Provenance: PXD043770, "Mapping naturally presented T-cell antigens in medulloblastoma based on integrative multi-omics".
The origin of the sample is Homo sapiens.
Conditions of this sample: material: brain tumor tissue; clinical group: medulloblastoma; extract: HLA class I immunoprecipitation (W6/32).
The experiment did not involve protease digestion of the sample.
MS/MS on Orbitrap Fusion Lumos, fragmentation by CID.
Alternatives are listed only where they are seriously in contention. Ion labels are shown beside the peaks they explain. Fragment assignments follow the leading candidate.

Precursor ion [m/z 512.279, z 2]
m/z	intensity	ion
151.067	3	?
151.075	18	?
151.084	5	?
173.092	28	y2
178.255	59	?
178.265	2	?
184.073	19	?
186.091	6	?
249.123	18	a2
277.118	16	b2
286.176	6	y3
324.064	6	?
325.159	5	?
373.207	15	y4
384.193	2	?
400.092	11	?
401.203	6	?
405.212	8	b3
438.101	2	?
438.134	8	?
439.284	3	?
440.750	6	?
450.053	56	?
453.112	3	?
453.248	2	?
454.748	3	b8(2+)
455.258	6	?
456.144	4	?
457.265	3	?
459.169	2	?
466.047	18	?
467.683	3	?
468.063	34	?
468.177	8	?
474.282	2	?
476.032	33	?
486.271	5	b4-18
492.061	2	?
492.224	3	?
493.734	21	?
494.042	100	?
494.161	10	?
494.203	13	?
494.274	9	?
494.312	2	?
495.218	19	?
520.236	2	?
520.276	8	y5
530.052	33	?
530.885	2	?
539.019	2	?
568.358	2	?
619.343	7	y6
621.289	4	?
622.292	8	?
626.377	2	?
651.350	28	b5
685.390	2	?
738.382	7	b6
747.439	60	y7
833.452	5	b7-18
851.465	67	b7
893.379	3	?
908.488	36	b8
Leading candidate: FEKVFSIGP 99%
Monoisotopic mass: 1022.5437 Da
Bond coverage: 7 of 8
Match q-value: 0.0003
Protein match: Aspartate--tRNA ligase, cytoplasmic (DARS1, P14868)
Residues: 262-270
Taxon: Homo sapiens
Measured neutral mass: 1022.543 Da